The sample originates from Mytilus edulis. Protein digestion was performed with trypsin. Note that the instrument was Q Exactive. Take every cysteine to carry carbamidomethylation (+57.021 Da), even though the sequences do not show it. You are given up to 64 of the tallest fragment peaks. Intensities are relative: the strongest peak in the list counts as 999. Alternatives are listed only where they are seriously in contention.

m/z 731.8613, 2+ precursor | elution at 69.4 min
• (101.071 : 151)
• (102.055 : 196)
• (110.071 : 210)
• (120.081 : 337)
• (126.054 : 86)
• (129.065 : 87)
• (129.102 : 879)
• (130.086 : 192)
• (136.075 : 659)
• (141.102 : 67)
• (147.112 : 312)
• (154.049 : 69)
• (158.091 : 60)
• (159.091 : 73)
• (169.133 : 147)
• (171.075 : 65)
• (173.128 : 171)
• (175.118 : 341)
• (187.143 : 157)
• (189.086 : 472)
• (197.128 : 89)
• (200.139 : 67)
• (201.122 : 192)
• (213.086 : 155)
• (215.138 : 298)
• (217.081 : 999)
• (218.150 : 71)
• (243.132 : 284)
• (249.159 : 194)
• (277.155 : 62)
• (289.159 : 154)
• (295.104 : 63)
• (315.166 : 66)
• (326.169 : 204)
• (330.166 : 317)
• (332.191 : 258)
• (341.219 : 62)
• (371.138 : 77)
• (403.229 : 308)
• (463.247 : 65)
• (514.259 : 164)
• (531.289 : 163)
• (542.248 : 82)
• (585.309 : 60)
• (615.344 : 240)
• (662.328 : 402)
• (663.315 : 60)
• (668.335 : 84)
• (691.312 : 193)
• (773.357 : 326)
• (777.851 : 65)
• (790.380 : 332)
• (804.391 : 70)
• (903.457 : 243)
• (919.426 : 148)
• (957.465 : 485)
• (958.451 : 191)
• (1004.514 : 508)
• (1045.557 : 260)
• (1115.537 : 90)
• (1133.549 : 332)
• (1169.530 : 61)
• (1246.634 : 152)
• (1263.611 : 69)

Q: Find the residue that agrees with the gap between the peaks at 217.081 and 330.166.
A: For a gap of 113.085, the match is leucine or isoleucine (L/I), with residue mass 113.084.

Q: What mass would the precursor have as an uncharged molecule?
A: 1461.708 Da. Working: subtract the proton mass 1.00728 from the m/z, then multiply by 2.

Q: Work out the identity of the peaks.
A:
y1 +K: 147.11
y2 +A: 218.15
y3 +N: 332.19
y4 +A: 403.23
y5 +Q: 531.29
y6 +M: 662.33
y7 +Q: 790.38
y8 +L: 903.46
y9 +T: 1004.51
y10 +E: 1133.55
y11 +L: 1246.63
b2 +SE: 217.08
b3 +L: 330.17
y1-H2O: 129.10
y1-NH3: 130.09
y2-H2O: 200.14
y2-NH3: 201.12
y3-NH3: 315.17
y5-NH3: 514.26
y7-NH3: 773.36
y10-H2O: 1115.54
b5-H2O: 542.25
a2: 189.09
internal TL-CO: 187.14
internal TL-H2O: 197.13
internal TL: 215.14
internal EL: 243.13
immonium Q: 101.07
immonium E: 102.06

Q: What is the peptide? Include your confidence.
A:
1) SELETLQMQANAK, confident